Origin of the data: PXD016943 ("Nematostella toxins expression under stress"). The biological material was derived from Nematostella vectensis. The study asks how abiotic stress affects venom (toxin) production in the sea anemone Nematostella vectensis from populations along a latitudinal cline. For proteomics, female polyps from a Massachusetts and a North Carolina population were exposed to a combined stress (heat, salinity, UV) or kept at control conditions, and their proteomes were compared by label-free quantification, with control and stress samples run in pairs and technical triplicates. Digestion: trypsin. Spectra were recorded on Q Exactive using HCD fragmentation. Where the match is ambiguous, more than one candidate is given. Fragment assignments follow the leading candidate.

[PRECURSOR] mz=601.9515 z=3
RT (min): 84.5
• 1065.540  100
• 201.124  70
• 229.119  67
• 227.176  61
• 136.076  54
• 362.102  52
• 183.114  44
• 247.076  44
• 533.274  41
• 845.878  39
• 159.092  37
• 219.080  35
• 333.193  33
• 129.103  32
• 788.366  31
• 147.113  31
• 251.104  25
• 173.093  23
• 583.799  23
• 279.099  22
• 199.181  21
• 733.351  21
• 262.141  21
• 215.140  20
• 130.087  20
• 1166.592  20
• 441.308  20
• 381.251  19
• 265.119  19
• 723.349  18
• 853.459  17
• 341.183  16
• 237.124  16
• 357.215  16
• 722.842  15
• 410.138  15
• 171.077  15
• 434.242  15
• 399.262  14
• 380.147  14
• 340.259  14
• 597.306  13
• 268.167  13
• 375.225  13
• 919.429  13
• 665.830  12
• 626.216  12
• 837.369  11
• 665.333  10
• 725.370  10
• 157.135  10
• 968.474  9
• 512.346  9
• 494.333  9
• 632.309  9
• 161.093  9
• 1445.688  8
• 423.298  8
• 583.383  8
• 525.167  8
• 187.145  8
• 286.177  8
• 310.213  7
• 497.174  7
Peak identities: 147.11 is y1 +K; 333.19 is y2 +W; 434.24 is y3 +T; 597.31 is y4 +Y; 725.37 is y5 +Q; 853.46 is y6 +K; 1065.54 is y8 +PD; 533.27 is y8 2+; 1166.59 is y9 +T; 583.80 is y9 2+; 665.33 is y10 2+ +Y; 722.84 is y11 2+ +D; 788.37 is y12 2+ +M; 845.88 is y13 2+ +D; 229.12 is b2 +ID; 129.10 is y1-H2O; 130.09 is y1-NH3; 837.37 is y13-NH3 2+; 201.12 is a2; 219.08 is internal-DM-CO; 237.12 is internal-YT-CO; 247.08 is internal-DM; 251.10 is internal-DY-CO; 265.12 is internal-YT; 279.10 is internal-DY; 341.18 is internal-PDK; 362.10 is internal-DMD; 380.15 is internal-DYT; 410.14 is internal-MDY; 525.17 is internal-DMDY; 632.31 is internal-PDKQY; 733.35 is internal-PDKQYT; 136.08 is Imm-Y; 159.09 is Imm-W; 665.83 is y10 2+ 13C; 723.35 is y11 2+ 13C
Likeliest peptide: IDMDYTPDKQYTWK, probability 99%
Modified residues: none | Precursor mass error: +7.8 ppm | Share of listed intensity explained: 70% | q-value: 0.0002 | Protein match: Vitellogenin (NEMVEDRAFT_v1g205229, A7S177) | Location: 995-1008 | Organism: Nematostella vectensis | Neutral mass: 1802.833 Da | Residues the ladder does not order: P7-D8